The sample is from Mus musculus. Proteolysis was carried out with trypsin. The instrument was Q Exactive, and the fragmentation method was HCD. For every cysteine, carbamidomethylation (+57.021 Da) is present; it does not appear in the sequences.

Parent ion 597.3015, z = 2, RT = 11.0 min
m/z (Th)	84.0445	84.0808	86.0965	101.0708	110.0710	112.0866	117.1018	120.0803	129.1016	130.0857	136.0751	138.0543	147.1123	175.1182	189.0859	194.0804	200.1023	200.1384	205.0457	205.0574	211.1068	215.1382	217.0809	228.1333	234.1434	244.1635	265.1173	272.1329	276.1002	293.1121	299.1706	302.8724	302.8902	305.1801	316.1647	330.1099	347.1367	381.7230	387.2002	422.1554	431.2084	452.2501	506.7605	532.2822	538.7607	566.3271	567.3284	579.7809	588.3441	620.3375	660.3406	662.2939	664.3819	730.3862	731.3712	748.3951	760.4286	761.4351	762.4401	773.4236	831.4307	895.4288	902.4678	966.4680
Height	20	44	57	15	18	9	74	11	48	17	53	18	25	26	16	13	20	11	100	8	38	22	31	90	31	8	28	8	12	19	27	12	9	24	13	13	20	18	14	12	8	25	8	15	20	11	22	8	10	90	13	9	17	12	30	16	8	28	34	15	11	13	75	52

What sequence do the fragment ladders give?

The uncharged mass of the precursor at m/z 597.3015 (2+) is 1192.588 Da.

y-ion ladder, read starting at the C-terminus, from H2O plus a proton (19.018):
y1 147.1123: +128.0945 = K
y2 234.1434: +87.0311 = S
y3 305.1801: +71.0367 = A
y4 452.2501: +147.0700 = F
y6 620.3375: +168.0874 = a gap consistent with A + P
y7 748.3951: +128.0576 = Q
y8 895.4288: +147.0337 = M(+15.99)
y9 966.4680: +71.0392 = A
Between the last y ion and the whole peptide (MH+): 227.13 = a gap consistent with A + R, or L/I + N, or Q + V

b series from the N-terminal end, starting value H+ (1.007):
b2 228.1333: +227.1260 = a gap consistent with A + R, or L/I + N, or Q + V
b3 299.1706: +71.0373 = A

So far the sequence reads [227.1260 Da]AM(+15.99)Q[168.0874 Da]FASK, with masses in place of the unread parts.

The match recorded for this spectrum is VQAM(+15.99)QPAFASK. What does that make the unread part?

- VQ: calculated 227.127, observed 227.1260
- PA: calculated 168.090, observed 168.0874
Whole peptide: calculated 1192.591 Da, measured 1192.588.

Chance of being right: 99%
Peaks accounted for: [(147.1123, "y1"), (234.1434, "y2"), (305.1801, "y3"), (452.2501, "y4"), (620.3375, "y6"), (748.3951, "y7"), (895.4288, "y8"), (966.4680, "y9"), (228.1333, "b2"), (299.1706, "b3"), (129.1016, "y1-18"), (130.0857, "y1-17"), (730.3862, "y7-18"), (731.3712, "y7-17"), (831.4307, "y8-64"), (538.7607, "y10-18^2+"), (211.1068, "b2-17"), (200.1384, "a2"), (316.1647, "internal-PAF"), (347.1367, "internal-QAM(+15.99)"), (387.2002, "internal-PAFA"), (84.0445, "Q-17 immonium"), (84.0808, "K-17 immonium"), (101.0708, "Q immonium"), (120.0803, "F immonium")]
Probable co-eluting peptide: YEELQQTAGR (2+), giving y1 175.1182, b2 293.1121, b3 422.1554, y5 532.2822, y6 660.3406, y7 773.4236, y8 902.4678